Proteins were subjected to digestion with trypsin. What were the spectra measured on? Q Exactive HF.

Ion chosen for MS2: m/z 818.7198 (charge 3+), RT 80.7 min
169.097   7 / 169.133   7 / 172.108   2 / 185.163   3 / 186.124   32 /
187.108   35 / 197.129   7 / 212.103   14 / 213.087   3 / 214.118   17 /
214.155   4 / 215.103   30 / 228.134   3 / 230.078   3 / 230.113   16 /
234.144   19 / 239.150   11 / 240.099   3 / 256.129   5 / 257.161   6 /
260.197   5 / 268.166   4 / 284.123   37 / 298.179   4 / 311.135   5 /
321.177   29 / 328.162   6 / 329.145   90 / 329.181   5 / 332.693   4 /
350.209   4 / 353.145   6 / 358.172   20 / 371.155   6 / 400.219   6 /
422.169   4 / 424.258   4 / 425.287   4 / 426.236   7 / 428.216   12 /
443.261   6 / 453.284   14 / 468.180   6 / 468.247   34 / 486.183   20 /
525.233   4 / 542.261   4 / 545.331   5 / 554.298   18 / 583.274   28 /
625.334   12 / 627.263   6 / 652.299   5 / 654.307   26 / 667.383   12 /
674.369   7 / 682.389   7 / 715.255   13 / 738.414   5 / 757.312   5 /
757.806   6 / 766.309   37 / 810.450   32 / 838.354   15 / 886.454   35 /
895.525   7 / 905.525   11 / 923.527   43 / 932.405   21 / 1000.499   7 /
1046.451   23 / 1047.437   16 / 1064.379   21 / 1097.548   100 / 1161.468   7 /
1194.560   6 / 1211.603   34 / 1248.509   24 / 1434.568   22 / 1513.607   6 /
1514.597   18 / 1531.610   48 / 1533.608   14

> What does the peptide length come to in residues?
23 residues long.

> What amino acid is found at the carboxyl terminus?
K (lysine).

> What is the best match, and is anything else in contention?
GKAPVTQQLPGESDNDYADFSSK (almost certain)

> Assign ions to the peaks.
[(169.097, "b2-NH3"), (169.133, "int PV-CO"), (186.124, "b2"), (197.129, "int PV"), (212.103, "int TQ-H2O"), (230.078, "int DN"), (230.113, "int TQ"), (234.144, "y2"), (239.150, "b3-H2O"), (257.161, "b3"), (268.166, "int APV"), (284.123, "int PGE"), (298.179, "int PVT"), (321.177, "y3"), (329.181, "int VTQ"), (332.693, "b7-H2O^2"), (358.172, "int TQQ"), (371.155, "int PGES"), (425.287, "a5"), (426.236, "int PVTQ"), (453.284, "b5"), (468.247, "y4"), (486.183, "int PGESD"), (554.298, "int PVTQQ"), (583.274, "y5"), (654.307, "y6"), (667.383, "int PVTQQL"), (682.389, "b7"), (757.312, "y14-H2O^2"), (757.806, "y14-NH3^2"), (766.309, "y14^2"), (810.450, "b8"), (905.525, "b9-H2O"), (923.527, "b9"), (932.405, "y8"), (1046.451, "y9"), (1161.468, "y10"), (1248.509, "y11"), (1434.568, "y13"), (1513.607, "y14-H2O"), (1514.597, "y14-NH3"), (1531.610, "y14")]

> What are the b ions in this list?
b2, b3, b5, b7, b8 and b9.

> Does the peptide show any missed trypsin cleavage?
1; cleavage was missed after K2.

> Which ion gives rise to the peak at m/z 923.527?
The annotation at m/z 923.527 is b9, which stands for the first 9 residues (GKAPVTQQL), charge 1+.